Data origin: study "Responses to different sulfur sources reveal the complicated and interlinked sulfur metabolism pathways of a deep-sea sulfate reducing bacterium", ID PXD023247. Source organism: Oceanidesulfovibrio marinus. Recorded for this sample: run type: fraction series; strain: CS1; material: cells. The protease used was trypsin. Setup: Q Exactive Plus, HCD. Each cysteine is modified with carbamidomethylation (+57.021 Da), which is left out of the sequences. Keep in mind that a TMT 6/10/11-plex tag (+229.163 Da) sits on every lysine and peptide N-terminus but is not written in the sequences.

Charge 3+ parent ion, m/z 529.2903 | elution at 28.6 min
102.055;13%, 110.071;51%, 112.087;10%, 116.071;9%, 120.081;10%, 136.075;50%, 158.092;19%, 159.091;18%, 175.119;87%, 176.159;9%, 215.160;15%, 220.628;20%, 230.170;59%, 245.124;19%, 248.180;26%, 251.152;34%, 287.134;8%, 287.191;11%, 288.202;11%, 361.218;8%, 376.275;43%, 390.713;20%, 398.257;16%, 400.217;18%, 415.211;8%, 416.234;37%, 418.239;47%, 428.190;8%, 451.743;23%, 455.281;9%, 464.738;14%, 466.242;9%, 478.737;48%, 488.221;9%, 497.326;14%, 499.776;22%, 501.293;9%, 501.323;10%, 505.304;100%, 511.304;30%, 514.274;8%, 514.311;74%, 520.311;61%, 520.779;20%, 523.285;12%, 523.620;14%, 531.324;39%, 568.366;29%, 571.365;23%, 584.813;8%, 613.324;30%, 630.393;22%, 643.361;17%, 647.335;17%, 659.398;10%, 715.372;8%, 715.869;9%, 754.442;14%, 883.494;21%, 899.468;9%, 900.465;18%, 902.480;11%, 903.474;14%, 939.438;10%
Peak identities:
- 175.12: y1
- 361.22: y3
- 418.24: y4
- 531.32: y5
- 630.39: y6
- 501.29: b2
- 251.15: b2^2+
- 478.74: b5^2+
- 584.81: b7^2+
- 613.32: b8^2+
- 158.09: y1-17
- 245.12: y2-17
- 647.34: b3-17
- 939.44: b5-17
- 523.29: prec-18^3+
- 102.06: immonium E
- 112.09: immonium R-17
- 136.08: immonium Y
- 230.17: intact tag
- 523.62: prec-18^3+ isotope
Possible identities:
1) RDYYEVLGVSR [99%]
PTMs: only the fixed ones; Formula: C68[13C]4H113N18[15N]O21; Calculated mass: 1584.8463 Da; Precursor error: +1.7 ppm; Intensity explained: 38%; Source protein: Chaperone protein DnaJ (dnaJ, A0ABX6NNV1); Species: Oceanidesulfovibrio marinus; Observed mass: 1584.849 Da; Order not fixed by the main ion series: R1-D2, Y3-E5, V9-S10